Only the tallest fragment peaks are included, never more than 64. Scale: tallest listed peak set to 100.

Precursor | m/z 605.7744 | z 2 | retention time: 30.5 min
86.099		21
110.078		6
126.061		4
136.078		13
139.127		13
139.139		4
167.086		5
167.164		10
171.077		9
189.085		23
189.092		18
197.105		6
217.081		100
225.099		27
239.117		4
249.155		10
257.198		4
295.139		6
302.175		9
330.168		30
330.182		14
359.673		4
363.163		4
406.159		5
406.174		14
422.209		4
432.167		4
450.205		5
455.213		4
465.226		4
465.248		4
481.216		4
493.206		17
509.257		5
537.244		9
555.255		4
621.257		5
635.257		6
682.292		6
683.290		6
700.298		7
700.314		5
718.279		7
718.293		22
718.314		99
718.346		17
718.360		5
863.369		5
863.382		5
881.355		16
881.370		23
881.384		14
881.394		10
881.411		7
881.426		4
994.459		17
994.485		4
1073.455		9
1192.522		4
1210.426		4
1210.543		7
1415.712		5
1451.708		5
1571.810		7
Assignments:
86.099	imm(L/I)
136.078	imm(Y)
189.085	a2
197.105	internal SH-CO
217.081	b2
225.099	internal SH
302.175	a3
330.168	b3
406.174	y3
493.206	y4
537.244	internal PQSHS
621.257	y5
700.298	y6-H2O
718.314	y6
718.346	b6
863.369	y7-H2O
881.384	y7
994.459	y8
1210.543	p
Matches:
- SEIYPQSHSY (99%)
Elemental formula: C54H75N13O19; Precursor mass error: +3.3 ppm; Backbone bonds with an ion: 6 of 9; Organism: Homo sapiens; Observed mass: 1209.534 Da; Residues whose order the peaks leave open: S1-E2, H8-Y10

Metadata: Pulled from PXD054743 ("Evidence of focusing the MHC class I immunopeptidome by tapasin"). Source species: Homo sapiens. The study asks whether the peptide-editing chaperone tapasin focuses the MHC class I peptide repertoire toward high-affinity ligands. MHC class I peptides were eluted from 721.220 cells engineered to express tapasin and one of three closely related allomorphs: HLA-B*44:02 (tapasin dependent), HLA-B*44:05 (tapasin independent) or HLA-B*44:05 W147A (tapasin dependent). The peptides of each line were fractionated into pools and analysed by mass spectrometry. Experimental condition: strain: LCL 721.220; material: B-lymphoblast cell line; genotype: HLA-B*44:02 with tapasin; extract: MHC class I immunoaffinity purified peptides, acid eluted; fraction: 8. The samples were not digested with a protease. Spectrometer: TripleTOF 5600.